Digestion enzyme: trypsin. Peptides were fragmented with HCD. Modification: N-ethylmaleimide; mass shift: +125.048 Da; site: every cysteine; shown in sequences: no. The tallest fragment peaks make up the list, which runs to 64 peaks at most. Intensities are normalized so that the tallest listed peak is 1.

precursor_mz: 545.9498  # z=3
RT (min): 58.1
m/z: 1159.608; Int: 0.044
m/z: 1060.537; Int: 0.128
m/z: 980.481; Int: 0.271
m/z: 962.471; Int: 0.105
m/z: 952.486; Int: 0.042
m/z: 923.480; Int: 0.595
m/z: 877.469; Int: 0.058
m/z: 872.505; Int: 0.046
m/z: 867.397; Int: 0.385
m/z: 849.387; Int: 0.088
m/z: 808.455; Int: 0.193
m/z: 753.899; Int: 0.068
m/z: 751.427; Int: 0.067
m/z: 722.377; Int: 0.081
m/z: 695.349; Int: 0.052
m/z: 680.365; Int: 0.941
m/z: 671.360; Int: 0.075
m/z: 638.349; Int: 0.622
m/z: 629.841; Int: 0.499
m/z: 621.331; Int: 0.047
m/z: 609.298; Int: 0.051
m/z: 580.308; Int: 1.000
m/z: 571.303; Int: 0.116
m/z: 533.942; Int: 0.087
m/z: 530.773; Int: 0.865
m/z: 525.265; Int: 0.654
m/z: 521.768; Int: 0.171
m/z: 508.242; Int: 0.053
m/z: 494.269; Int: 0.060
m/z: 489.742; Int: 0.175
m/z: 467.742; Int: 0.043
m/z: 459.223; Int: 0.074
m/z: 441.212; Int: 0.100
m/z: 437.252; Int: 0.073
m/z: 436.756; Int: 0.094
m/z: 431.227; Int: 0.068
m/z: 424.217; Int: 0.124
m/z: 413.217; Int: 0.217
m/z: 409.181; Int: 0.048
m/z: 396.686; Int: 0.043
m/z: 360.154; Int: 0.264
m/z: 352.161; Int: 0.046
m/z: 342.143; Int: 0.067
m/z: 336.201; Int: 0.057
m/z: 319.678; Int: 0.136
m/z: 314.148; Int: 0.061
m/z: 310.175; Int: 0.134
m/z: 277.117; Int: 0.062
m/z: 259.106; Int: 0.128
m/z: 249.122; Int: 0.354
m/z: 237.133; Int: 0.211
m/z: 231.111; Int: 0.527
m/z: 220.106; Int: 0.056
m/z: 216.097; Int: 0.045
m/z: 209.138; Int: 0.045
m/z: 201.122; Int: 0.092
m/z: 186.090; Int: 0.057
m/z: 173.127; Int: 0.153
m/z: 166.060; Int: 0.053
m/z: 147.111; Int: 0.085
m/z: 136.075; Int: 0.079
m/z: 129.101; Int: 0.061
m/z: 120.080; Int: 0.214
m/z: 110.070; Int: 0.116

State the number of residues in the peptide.
14 amino acid residues.

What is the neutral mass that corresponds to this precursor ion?
1634.828 Da, the result of (m/z minus 1.00728) times 3.

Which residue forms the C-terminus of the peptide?
Lysine (K)

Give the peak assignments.
110.070: imm H, 120.080: imm F, 129.101: y1-H2O+, 136.075: imm Y, 147.111: y1+, 173.127: int(TV-CO), 201.122: int(TV), 209.138: int(VH-CO), 216.097: int(TN), 237.133: int(VH), 249.122: a2+, 259.106: b2-H2O+, 277.117: b2+, 310.175: y2+, 319.678: y5++, 336.201: int(VVH), 352.161: int(VHN(+0.98)), 360.154: b3-H2O+, 409.181: int(VHN(+0.98)G), 424.217: y3+, 437.252: int(TVVH), 459.223: b4-H2O+, 508.242: y4-NH3+, 521.768: y9-H2O++, 525.265: y4+, 530.773: y9++, 571.303: y10-H2O++, 580.308: y10++, 629.841: y11++, 638.349: y5+, 671.360: y12-H2O++, 680.365: y12++, 695.349: b6-H2O+, 751.427: y6+, 753.899: y13++, 808.455: y7+, 867.397: b8-H2O+, 923.480: y8+, 980.481: b9-H2O+, 1060.537: y9+, 1159.608: y10+

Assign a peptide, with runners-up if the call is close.
1) EFTVVHN(+0.98)GIITNYK	99%

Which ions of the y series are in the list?
y1, y2, y3, y4, y5, y6, y7, y8, y9, y10, y11, y12 and y13.

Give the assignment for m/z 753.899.
The ion y13++ accounts for m/z 753.899: the last 13 residues (FTVVHNGIITNYK), charge 2+.

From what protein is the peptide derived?
D-fructose-6-phosphate amidotransferase (FGENESH: predicted gene_2.173, A0A0K3C8F4, Rhodotorula toruloides), residues 2055 to 2068 (other genes whose proteins hold it: 3).